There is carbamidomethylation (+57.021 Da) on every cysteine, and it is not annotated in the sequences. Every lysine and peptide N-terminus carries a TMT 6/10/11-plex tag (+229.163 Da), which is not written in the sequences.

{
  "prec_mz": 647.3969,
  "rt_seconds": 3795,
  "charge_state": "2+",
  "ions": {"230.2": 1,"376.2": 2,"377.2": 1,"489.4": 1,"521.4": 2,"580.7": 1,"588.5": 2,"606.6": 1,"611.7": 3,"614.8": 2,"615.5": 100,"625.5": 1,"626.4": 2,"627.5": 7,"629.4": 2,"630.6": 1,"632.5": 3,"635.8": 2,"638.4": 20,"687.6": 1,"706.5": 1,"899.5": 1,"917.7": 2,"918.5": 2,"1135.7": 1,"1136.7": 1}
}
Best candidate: M(ox)TEVVLK
Confidence: confident, 99%
Alternative assignments: n/a
Elemental formula: C52[13C]8H106N10[15N]2O16S
Source protein: Nesprin-2 (SYNE2, Q8WXH0)
Location: 3065-3071
Neutral mass: 1292.779 Da
Marked peaks: {"638.4": "precursor-H2O(2+)", "376.2": "y1", "918.5": "b6", "588.5": "y3", "489.4": "y2"}

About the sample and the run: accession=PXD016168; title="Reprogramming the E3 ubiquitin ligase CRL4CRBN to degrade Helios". The sample was obtained from Homo sapiens. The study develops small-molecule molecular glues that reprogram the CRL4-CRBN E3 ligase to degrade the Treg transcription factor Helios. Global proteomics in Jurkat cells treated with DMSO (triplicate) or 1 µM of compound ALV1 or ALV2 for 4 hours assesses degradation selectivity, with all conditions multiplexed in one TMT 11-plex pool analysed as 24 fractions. The sample: run type: fraction series; strain: Jurkat; material: cells; health: T-cell acute lymphoblastic leukemia cell line; time: 4 hours; tmt channels: vehicle (DMSO) x3, ALV1 1 µM, ALV2 1 µM; fraction: 21. Enzyme used for proteolysis: trypsin. Precursors were fragmented using CID; instrument: Orbitrap Fusion Lumos. The fragment scans are low resolution (about ±0.5 m/z).